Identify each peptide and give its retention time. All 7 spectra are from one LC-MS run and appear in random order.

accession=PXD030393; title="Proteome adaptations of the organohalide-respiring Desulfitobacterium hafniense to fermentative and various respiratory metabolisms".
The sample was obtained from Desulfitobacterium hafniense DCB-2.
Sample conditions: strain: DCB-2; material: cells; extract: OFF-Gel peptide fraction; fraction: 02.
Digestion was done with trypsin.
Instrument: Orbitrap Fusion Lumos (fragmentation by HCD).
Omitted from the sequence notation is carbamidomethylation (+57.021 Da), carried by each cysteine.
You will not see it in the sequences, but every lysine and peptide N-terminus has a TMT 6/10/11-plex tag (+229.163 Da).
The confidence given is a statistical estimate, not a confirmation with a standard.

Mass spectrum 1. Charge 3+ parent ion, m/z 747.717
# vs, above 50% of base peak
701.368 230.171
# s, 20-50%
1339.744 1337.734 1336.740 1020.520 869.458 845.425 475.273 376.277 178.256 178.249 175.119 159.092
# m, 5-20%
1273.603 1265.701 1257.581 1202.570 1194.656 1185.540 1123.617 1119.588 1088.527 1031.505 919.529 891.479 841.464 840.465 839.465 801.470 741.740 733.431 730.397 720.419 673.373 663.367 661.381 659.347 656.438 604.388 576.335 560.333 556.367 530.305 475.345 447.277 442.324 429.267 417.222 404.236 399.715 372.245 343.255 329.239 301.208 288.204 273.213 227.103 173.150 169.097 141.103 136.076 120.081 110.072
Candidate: SSAPEPAVANGWWELQNR
Estimated confidence: near certain
Peaks accounted for: 701.368 -> b(5)+, 230.171 -> tag ion, 475.273 -> b(3)+, 869.458 -> b(7)+, 845.425 -> y(6)+, 159.092 -> Imm-W, 175.119 -> y(1)+, 530.305 -> y(4)+, 659.347 -> y(5)+, 673.373 -> a(5)+, 1273.603 -> y(10)+, 841.464 -> a(7)+, 1088.527 -> y(8)+, 404.236 -> b(2)+, 1202.570 -> y(9)+, 447.277 -> a(3)+, 417.222 -> y(3)+, 1031.505 -> y(7)+, 1185.540 -> y(9)-NH3+
Elution time: 96.1 minutes

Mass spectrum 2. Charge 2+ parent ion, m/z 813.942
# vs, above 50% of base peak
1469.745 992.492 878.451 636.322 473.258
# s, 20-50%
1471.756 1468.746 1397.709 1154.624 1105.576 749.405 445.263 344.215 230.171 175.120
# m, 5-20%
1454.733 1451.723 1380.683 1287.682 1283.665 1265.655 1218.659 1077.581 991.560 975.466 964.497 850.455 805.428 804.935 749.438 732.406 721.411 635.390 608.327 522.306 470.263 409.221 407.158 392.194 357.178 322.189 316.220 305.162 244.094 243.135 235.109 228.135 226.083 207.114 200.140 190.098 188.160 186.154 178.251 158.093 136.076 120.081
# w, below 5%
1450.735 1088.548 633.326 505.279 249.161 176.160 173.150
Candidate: NEYLENLISFR
Estimated confidence: near certain
Peaks accounted for: 992.492 -> b(6)+, 878.451 -> b(5)+, 636.322 -> b(3)+, 473.258 -> b(2)+, 230.171 -> tag ion, 175.120 -> y(1)+, 1154.624 -> y(9)+, 1105.576 -> b(7)+, 749.405 -> b(4)+, 344.215 -> b(1)+, 445.263 -> a(2)+, 207.114 -> SF-CO internal, 1283.665 -> y(10)+, 991.560 -> y(8)+, 409.221 -> y(3)+, 357.178 -> LEN internal, 158.093 -> y(1)-NH3+, 805.428 -> p-NH3++, 749.438 -> y(6)+, 305.162 -> y(2)-NH3+, 1077.581 -> a(7)+, 608.327 -> a(3)+, 316.220 -> a(1)+, 322.189 -> y(2)+, 964.497 -> a(6)+, 120.081 -> Imm-F, 392.194 -> y(3)-NH3+, 522.306 -> y(4)+, 244.094 -> EN internal, 975.466 -> b(6)-NH3+, 804.935 -> p-H2O++, 635.390 -> y(5)+, 732.406 -> y(6)-NH3+, 226.083 -> EN-H2O internal, 136.076 -> Imm-Y, 721.411 -> a(4)+, 200.140 -> NL-CO internal, 1265.655 -> y(10)-H2O+, 1218.659 -> b(8)+, 235.109 -> SF internal, 850.455 -> a(5)+, 243.135 -> LE internal, 1287.682 -> b(9)-H2O+, 470.263 -> LENL internal, 228.135 -> NL internal, 633.326 -> y(10)-H2O++, 1088.548 -> b(7)-NH3+, 505.279 -> y(4)-NH3+
Elution time: 109.0 minutes

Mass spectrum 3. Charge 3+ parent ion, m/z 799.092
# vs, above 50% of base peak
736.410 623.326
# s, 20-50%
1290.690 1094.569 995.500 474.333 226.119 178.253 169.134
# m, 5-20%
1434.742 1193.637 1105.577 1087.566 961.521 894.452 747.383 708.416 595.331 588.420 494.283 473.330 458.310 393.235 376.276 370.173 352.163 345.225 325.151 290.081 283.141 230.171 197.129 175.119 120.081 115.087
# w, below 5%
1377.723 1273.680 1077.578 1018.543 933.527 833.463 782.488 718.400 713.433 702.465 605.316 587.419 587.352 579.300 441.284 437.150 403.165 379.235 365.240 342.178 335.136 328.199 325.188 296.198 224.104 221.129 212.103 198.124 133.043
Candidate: YTEIPQGSPVVTFCELGIR
Estimated confidence: near certain
Peaks accounted for: 623.326 -> b(3)+, 736.410 -> b(4)+, 995.500 -> y(8)+, 1290.690 -> y(11)+, 1094.569 -> y(9)+, 169.134 -> PV-CO internal, 226.119 -> PQ internal, 197.129 -> PV internal, 230.171 -> tag ion, 894.452 -> y(7)+, 708.416 -> a(4)+, 595.331 -> a(3)+, 283.141 -> PQG internal, 175.119 -> y(1)+, 1193.637 -> y(10)+, 393.235 -> b(1)+, 747.383 -> y(6)+, 458.310 -> y(4)+, 494.283 -> b(2)+, 1105.577 -> b(8)+, 370.173 -> PQGS internal, 1434.742 -> y(13)+, 961.521 -> b(6)+, 345.225 -> y(3)+, 1087.566 -> b(8)-H2O+, 290.081 -> CE internal, 120.081 -> Imm-F, 198.124 -> PQ-CO internal, 605.316 -> b(3)-H2O+, 1018.543 -> b(7)+, 365.240 -> a(1)+, 437.150 -> FCE internal, 587.352 -> y(5)+, 296.198 -> PVV internal, 133.043 -> Imm-C(cam), 1077.578 -> a(8)+, 718.400 -> b(4)-H2O+, 1377.723 -> y(12)+, 403.165 -> CEL internal, 441.284 -> y(4)-NH3+, 833.463 -> b(5)+, 328.199 -> y(3)-NH3+, 933.527 -> a(6)+
Elution time: 110.8 minutes

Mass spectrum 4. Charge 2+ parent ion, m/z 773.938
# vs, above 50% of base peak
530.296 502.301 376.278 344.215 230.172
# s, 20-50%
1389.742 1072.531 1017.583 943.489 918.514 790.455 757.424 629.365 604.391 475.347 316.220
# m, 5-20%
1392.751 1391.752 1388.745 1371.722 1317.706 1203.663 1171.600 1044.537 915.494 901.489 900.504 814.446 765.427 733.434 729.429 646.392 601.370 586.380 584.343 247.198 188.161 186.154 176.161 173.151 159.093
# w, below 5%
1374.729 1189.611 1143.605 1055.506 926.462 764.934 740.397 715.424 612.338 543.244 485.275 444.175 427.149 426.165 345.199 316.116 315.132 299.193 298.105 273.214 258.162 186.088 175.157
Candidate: NWVQGEEVK
Estimated confidence: near certain
Peaks accounted for: 344.215 -> b(1)+, 230.172 -> tag ion, 530.296 -> b(2)+, 502.301 -> a(2)+, 376.278 -> y(1)+, 629.365 -> b(3)+, 790.455 -> y(5)+, 918.514 -> y(6)+, 475.347 -> y(2)+, 757.424 -> b(4)+, 1072.531 -> b(7)+, 316.220 -> a(1)+, 1017.583 -> y(7)+, 604.391 -> y(3)+, 943.489 -> b(6)+, 901.489 -> y(6)-NH3+, 601.370 -> a(3)+, 765.427 -> p-NH3++, 1203.663 -> y(8)+, 814.446 -> b(5)+, 733.434 -> y(4)+, 900.504 -> y(6)-H2O+, 1171.600 -> b(8)+, 915.494 -> a(6)+, 729.429 -> a(4)+, 1044.537 -> a(7)+, 159.093 -> Imm-W, 586.380 -> y(3)-H2O+, 612.338 -> b(3)-NH3+, 444.175 -> QGEE internal, 316.116 -> GEE internal, 764.934 -> p-H2O++, 926.462 -> b(6)-NH3+, 1055.506 -> b(7)-NH3+, 315.132 -> QGE internal, 740.397 -> b(4)-NH3+, 186.088 -> QG internal, 298.105 -> GEE-H2O internal, 715.424 -> y(4)-H2O+, 1143.605 -> a(8)+
Elution time: 75.1 minutes

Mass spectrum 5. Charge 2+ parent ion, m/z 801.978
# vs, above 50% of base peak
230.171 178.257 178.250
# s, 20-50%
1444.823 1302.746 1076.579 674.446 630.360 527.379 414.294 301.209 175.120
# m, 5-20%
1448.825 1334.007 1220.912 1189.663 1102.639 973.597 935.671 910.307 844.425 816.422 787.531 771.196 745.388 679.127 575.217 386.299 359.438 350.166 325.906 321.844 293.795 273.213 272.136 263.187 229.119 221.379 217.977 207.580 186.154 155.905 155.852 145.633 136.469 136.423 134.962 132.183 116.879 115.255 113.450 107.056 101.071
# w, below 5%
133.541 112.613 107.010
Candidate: ALIFIADEVINR
Estimated confidence: near certain
Peaks accounted for: 230.171 -> tag ion, 630.360 -> y(5)+, 301.209 -> b(1)+, 414.294 -> b(2)+, 674.446 -> b(4)+, 527.379 -> b(3)+, 1302.746 -> y(11)+, 1076.579 -> y(9)+, 175.120 -> y(1)+, 1189.663 -> y(10)+, 1102.639 -> b(8)+, 273.213 -> a(1)+, 973.597 -> b(7)+, 816.422 -> y(7)+, 272.136 -> y(2)-NH3+, 787.531 -> b(5)+, 386.299 -> a(2)+, 745.388 -> y(6)+, 229.119 -> EV internal
Elution time: 122.5 minutes

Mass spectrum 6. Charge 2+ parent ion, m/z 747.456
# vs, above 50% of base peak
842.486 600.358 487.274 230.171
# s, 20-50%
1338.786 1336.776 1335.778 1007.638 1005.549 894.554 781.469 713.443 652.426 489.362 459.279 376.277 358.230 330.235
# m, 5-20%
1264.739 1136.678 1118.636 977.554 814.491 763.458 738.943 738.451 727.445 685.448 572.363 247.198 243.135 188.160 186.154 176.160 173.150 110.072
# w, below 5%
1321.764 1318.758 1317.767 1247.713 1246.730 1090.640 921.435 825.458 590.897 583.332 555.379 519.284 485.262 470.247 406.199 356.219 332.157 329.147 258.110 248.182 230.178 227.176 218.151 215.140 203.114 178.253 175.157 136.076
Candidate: QEIIEYLK
Estimated confidence: near certain
Peaks accounted for: 487.274 -> b(2)+, 230.171 -> tag ion, 842.486 -> b(5)+, 600.358 -> b(3)+, 376.277 -> y(1)+, 713.443 -> b(4)+, 652.426 -> y(3)+, 358.230 -> b(1)+, 894.554 -> y(5)+, 1005.549 -> b(6)+, 781.469 -> y(4)+, 489.362 -> y(2)+, 459.279 -> a(2)+, 330.235 -> a(1)+, 1007.638 -> y(6)+, 1136.678 -> y(7)+, 572.363 -> a(3)+, 1118.636 -> b(7)+, 977.554 -> a(6)+, 814.491 -> a(5)+, 738.943 -> p-NH3++, 243.135 -> EI internal, 685.448 -> a(4)+, 763.458 -> y(4)-H2O+, 738.451 -> p-H2O++, 356.219 -> EII internal, 406.199 -> IEY internal, 136.076 -> Imm-Y, 215.140 -> EI-CO internal, 485.262 -> EIIE internal, 1090.640 -> a(7)+, 825.458 -> b(5)-NH3+, 470.247 -> b(2)-NH3+, 227.176 -> II internal, 519.284 -> IIEY internal, 583.332 -> b(3)-NH3+
Elution time: 97.2 minutes

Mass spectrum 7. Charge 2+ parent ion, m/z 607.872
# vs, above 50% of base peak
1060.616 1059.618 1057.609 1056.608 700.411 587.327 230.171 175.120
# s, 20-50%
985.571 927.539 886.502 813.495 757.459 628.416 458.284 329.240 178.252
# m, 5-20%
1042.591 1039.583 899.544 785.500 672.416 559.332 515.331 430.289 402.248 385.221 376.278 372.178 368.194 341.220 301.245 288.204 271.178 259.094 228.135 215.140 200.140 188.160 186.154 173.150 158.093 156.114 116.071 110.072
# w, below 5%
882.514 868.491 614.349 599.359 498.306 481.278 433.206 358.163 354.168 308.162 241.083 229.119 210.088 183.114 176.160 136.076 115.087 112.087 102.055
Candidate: VEEILNLR
Estimated confidence: near certain
Peaks accounted for: 587.327 -> b(3)+, 700.411 -> b(4)+, 230.171 -> tag ion, 175.120 -> y(1)+, 813.495 -> b(5)+, 886.502 -> y(7)+, 927.539 -> b(6)+, 458.284 -> b(2)+, 757.459 -> y(6)+, 628.416 -> y(5)+, 329.240 -> b(1)+, 301.245 -> a(1)+, 559.332 -> a(3)+, 228.135 -> LN internal, 158.093 -> y(1)-NH3+, 672.416 -> a(4)+, 385.221 -> y(3)-NH3+, 259.094 -> EE internal, 271.178 -> y(2)-NH3+, 288.204 -> y(2)+, 200.140 -> LN-CO internal, 515.331 -> y(4)+, 372.178 -> EEI internal, 402.248 -> y(3)+, 341.220 -> ILN internal, 430.289 -> a(2)+, 785.500 -> a(5)+, 899.544 -> a(6)+, 112.087 -> Imm-R-NH3, 354.168 -> EEI-H2O internal, 498.306 -> y(4)-NH3+, 599.359 -> p-NH3++, 868.491 -> y(7)-H2O+, 241.083 -> EE-H2O internal, 102.055 -> Imm-E
Elution time: 96.9 minutes